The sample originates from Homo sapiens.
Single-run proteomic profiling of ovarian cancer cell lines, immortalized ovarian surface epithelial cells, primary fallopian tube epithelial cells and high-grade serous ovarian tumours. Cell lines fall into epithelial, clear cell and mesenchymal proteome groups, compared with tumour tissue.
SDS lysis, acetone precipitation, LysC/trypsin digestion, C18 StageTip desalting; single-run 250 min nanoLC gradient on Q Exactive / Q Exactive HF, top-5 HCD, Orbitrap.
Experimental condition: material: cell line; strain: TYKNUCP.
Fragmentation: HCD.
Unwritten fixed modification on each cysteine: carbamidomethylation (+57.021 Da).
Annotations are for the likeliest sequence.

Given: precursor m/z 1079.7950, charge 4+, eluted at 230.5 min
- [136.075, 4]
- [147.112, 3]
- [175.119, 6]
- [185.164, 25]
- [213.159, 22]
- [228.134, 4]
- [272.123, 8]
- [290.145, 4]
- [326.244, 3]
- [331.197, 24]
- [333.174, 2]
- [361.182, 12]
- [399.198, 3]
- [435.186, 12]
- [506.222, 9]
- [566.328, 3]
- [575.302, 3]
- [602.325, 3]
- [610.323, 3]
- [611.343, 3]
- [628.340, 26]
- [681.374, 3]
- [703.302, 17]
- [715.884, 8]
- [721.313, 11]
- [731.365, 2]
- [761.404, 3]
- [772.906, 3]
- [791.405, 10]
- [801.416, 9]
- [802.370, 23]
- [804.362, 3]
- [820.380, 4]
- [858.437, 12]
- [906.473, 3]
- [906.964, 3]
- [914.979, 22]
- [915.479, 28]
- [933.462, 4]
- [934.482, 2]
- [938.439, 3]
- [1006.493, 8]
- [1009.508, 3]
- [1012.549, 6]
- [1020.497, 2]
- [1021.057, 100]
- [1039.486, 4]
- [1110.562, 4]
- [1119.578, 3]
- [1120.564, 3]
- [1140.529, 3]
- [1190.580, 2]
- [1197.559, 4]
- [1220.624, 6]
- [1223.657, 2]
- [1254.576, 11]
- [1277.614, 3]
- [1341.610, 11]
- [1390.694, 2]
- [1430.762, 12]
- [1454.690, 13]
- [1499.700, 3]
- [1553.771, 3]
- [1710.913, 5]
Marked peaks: [(147.11, "y1"), (331.20, "y3"), (602.33, "y5"), (731.37, "y6"), (1006.49, "y8"), (1119.58, "y9"), (1220.62, "y10"), (1430.76, "y12"), (715.88, "y12^2+"), (772.91, "y13^2+"), (801.42, "y14^2+"), (858.44, "y15^2+"), (914.98, "y16^2+"), (610.32, "y16^3+"), (1021.06, "y18^2+"), (1390.69, "b37^3+"), (906.47, "y16-NH3^2+"), (1012.55, "y18-NH3^2+"), (185.16, "internal LV-CO"), (213.16, "internal LV"), (228.13, "internal IN"), (326.24, "internal LVI"), (399.20, "internal INGN"), (136.08, "Y immonium"), (915.48, "y16^2+ isotope")]
Best hit: [Carbamyl]-FQYDSTHGKFHGTVKAENGKLVINGNPITIFQERDPSK (90%)
Elemental formula: C192H295N55O59
Calculated monoisotopic mass: 4315.1774 Da
Matched intensity: 56%
Backbone bonds with an ion: 13 of 37
Protein match: Glyceraldehyde-3-phosphate dehydrogenase (GAPDH, P04406)
Residues: 47-84
Observed mass: 4315.151 Da